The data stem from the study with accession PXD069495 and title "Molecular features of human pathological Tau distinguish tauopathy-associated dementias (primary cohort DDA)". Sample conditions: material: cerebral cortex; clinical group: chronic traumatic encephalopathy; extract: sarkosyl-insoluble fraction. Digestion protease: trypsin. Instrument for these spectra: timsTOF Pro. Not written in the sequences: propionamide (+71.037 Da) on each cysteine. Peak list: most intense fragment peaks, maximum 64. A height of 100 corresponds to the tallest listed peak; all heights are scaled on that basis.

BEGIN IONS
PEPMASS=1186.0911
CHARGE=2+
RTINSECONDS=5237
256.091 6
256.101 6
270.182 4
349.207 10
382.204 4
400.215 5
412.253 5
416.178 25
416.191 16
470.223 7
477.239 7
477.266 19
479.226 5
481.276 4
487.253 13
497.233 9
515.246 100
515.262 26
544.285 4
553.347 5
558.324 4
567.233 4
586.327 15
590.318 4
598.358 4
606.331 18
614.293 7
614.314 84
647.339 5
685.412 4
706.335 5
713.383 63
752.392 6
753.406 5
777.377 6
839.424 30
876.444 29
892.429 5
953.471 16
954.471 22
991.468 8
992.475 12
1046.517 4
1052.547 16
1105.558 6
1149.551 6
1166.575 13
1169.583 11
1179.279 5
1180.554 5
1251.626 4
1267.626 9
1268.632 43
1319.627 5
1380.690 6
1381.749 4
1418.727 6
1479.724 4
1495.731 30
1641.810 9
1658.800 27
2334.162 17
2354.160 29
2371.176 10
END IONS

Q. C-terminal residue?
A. Lysine, symbol K.

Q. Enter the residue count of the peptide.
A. Residues: 22.

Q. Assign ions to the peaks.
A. 349.207 y3 +TTK, 477.266 y4 +Q, 752.392 y6 +FQ, 839.424 y7 +S, 953.471 y8 +N, 1052.547 y9 +V, 1166.575 y10 +N, 1267.626 y11 +T, 1495.731 y13 +DI, 1658.800 y14 +Y, 416.178 b5, 515.246 b6 +V, 614.314 b7 +V, 713.383 b8 +V, 876.444 b9 +Y, 991.468 b10 +D, 1418.727 b14, 1149.551 y10-17, 256.091 b3-18, 497.233 b6-18, 487.253 a6, 2371.176 precursor, 270.182 internal AVV

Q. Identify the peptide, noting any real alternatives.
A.
#1 DSAAAVVVYDITNVNSFQQTTK (99%)

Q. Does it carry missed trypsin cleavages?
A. The peptide contains none.